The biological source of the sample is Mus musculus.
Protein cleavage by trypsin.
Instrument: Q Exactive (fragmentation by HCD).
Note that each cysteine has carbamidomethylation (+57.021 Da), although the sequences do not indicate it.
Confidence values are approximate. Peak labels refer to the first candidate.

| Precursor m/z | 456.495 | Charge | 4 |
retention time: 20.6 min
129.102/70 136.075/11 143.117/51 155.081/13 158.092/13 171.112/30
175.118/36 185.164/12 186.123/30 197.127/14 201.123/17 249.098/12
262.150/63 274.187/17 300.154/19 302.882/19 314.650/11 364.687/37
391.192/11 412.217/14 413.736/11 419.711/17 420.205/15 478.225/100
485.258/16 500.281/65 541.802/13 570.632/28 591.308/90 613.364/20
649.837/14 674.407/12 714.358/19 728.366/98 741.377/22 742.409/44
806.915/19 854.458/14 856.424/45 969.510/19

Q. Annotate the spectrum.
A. 175.118 (y1 +R), 262.150 (y2 +S), 391.192 (y3 +E), 478.225 (y4 +S), 591.308 (y5 +L), 728.366 (y6 +H), 364.687 (y6++), 856.424 (y7 +Q), 969.510 (y8 +L), 485.258 (y8++), 541.802 (y9++ +L), 649.837 (y11++ +TD), 714.358 (y12++ +E), 806.915 (y14++ +GK), 570.632 (y15+++ +P), 741.377 (b7), 854.458 (b8 +L), 158.092 (y1-NH3), 419.711 (y7-H2O++), 420.205 (y7-NH3++), 155.081 (internal-PG), 186.123 (internal-GK), 201.123 (internal-LS), 412.217 (internal-PGKE)

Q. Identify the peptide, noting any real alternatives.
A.
1) IPGKETDLLQHLSESR - 99%

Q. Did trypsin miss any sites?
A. After K4; 1 in total.

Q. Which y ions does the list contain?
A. y1, y2, y3, y4, y5, y6, y7, y8, y9, y11, y12, y14 and y15.

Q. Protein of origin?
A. Carnitine O-palmitoyltransferase 1, muscle isoform (Cpt1b, Q924X2), residues 318 to 333.